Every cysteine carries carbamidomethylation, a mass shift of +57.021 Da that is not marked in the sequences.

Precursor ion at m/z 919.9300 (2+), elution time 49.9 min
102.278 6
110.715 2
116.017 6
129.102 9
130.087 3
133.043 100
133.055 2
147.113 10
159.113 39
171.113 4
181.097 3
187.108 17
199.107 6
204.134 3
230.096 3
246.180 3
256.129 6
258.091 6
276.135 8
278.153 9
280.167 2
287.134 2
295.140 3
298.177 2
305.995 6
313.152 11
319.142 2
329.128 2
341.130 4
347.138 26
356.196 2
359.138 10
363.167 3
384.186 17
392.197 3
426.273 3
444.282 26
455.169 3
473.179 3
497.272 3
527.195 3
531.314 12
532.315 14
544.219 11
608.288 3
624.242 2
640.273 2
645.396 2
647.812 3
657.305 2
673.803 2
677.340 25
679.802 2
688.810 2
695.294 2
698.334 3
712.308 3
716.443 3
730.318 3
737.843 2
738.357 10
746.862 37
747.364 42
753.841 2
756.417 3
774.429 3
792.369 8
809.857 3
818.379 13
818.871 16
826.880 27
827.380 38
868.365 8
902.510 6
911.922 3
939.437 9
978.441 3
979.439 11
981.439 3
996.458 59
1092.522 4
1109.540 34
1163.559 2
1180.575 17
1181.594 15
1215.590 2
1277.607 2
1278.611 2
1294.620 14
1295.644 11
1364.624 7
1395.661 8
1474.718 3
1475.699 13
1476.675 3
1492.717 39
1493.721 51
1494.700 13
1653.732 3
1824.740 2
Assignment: SVCPTNALGFDRENMK [99%]
PTMs: only the fixed ones; Chemical formula: C76H123N23O26S2; Calculated monoisotopic mass: 1837.8451 Da; Precursor mass error: +0.2 ppm; Matched intensity: 74%; Source protein: Iron-dependent hydrogenase (CD630_08930, Q18A87); Organism: Clostridioides difficile; Measured neutral mass: 1837.845 Da; Order not fixed by the main ion series: S1-V2, R12-E13
Peaks accounted for: 129.10 -> y1-H2O | 130.09 -> y1-NH3 | 133.04 -> Imm-C(cam) | 147.11 -> y1 | 159.11 -> a2 | 171.11 -> int LG | 181.10 -> int PT-H2O | 187.11 -> b2 | 199.11 -> int PT | 230.10 -> int CP-CO | 258.09 -> int CP | 278.15 -> y2 | 287.13 -> int TNA | 295.14 -> int PTN-H2O | 313.15 -> int PTN | 319.14 -> a3 | 329.13 -> b3-H2O | 341.13 -> int CPT-H2O | 347.14 -> b3 | 359.14 -> int CPT | 384.19 -> int PTNA | 392.20 -> y3 | 473.18 -> int CPTN | 497.27 -> int PTNAL | 647.81 -> y11^2 | 677.34 -> y5 | 698.33 -> y12^2 | 712.31 -> b7-H2O | 730.32 -> b7 | 738.36 -> y13-NH3^2 | 746.86 -> y13^2 | 747.36 -> y13^2+i | 792.37 -> y6 | 826.88 -> y14^2 | 827.38 -> y14^2+i | 939.44 -> y7 | 978.44 -> y8-H2O | 979.44 -> y8-NH3 | 996.46 -> y8 | 1092.52 -> y9-NH3 | 1109.54 -> y9 | 1163.56 -> y10-NH3 | 1180.58 -> y10 | 1277.61 -> y11-NH3 | 1278.61 -> y11-NH3+i | 1294.62 -> y11 | 1395.66 -> y12 | 1474.72 -> y13-H2O | 1475.70 -> y13-NH3 | 1492.72 -> y13 | 1493.72 -> y13+i

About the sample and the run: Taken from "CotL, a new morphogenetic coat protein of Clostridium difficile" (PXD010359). The material is from Clostridioides difficile 630. Digestion was done with trypsin. The measurements used Q Exactive HF as the mass spectrometer and HCD for fragmentation.